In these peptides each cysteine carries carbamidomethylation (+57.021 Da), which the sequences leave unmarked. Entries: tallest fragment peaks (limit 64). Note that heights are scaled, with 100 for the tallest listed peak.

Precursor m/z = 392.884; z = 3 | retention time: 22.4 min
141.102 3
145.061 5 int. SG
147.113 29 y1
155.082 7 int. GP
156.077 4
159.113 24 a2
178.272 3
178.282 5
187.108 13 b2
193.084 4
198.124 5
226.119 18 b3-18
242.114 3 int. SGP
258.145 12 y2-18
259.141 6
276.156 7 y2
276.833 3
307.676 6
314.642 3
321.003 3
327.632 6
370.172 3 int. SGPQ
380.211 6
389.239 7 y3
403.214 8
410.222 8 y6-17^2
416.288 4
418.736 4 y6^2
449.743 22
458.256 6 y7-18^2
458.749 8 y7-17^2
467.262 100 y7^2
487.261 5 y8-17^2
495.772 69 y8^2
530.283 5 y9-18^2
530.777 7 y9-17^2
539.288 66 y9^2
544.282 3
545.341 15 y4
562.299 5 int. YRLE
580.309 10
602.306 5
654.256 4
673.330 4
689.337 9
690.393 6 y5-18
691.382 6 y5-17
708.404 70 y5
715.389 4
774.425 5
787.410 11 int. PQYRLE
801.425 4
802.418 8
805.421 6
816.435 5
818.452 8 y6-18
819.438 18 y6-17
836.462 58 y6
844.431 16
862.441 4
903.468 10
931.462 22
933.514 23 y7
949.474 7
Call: VSGPQYRLEK (high, 99%)
Elemental formula: C52H85N15O16; Bonds covered: 9 of 9; Protein match: Target of rapamycin complex 2 subunit MAPKAP1 (MAPKAP1, Q9BPZ7); Location: 318-327; Protein's organism: Homo sapiens; Observed mass: 1175.630 Da; Residues the ladder does not order: none

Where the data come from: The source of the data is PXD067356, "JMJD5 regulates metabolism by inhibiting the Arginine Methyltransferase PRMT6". The study covers Homo sapiens and Mus musculus. The sample: genotype: JMJD5 catalytically dead mutant. The digestion used trypsin. Instrument: Orbitrap Fusion Lumos; fragmentation: HCD.